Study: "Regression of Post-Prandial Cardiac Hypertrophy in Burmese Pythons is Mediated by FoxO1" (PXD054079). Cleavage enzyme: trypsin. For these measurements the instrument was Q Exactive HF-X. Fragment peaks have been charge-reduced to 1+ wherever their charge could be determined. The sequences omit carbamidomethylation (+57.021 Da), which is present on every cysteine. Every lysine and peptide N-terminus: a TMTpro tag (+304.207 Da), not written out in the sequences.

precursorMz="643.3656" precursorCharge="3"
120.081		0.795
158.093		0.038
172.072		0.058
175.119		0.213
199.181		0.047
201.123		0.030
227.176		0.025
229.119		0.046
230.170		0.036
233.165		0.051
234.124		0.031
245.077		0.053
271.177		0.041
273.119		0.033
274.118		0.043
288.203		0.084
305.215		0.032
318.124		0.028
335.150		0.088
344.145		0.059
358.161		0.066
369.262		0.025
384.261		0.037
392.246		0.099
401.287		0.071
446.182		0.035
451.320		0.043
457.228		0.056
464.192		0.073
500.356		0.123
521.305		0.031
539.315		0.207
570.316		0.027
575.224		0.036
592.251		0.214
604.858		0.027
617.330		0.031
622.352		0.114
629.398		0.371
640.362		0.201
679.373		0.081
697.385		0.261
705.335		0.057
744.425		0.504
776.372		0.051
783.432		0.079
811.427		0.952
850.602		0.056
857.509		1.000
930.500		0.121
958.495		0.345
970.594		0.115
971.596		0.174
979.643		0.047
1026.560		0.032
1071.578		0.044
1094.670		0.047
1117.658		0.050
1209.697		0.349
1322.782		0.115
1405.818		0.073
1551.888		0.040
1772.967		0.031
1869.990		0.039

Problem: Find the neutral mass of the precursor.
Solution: 1927.075 Da [(m/z − 1.00728) × 3].

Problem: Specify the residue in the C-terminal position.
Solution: That is arginine (R).

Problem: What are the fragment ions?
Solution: 120.08 -> F immonium, 158.09 -> y1-17, 172.07 -> internal GN, 175.12 -> y1, 199.18 -> internal II-28, 201.12 -> internal ID-28, 227.18 -> internal II, 229.12 -> internal ID, 245.08 -> internal DE, 271.18 -> y2-17, 273.12 -> internal TGN, 288.20 -> y2, 305.22 -> intact tag, 344.15 -> internal DEV, 358.16 -> internal IDE, 384.26 -> y3-17, 392.25 -> b1, 401.29 -> y3, 457.23 -> internal IDEV, 500.36 -> y4, 521.31 -> b2-18, 539.32 -> b2, 622.35 -> b3-18, 629.40 -> y5, 640.36 -> b3, 679.37 -> b4-18, 697.39 -> b4, 744.43 -> y6, 783.43 -> a5, 811.43 -> b5, 857.51 -> y7, 930.50 -> a6, 958.50 -> b6, 970.59 -> y8, 1071.58 -> b7, 1117.66 -> y9

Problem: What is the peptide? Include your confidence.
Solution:
#1 SFTGNFIIDEVLLR	very high

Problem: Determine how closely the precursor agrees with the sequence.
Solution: Error +0.5 ppm vs. calculated m/z 643.3653.

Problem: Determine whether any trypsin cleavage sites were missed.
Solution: No missed cleavages.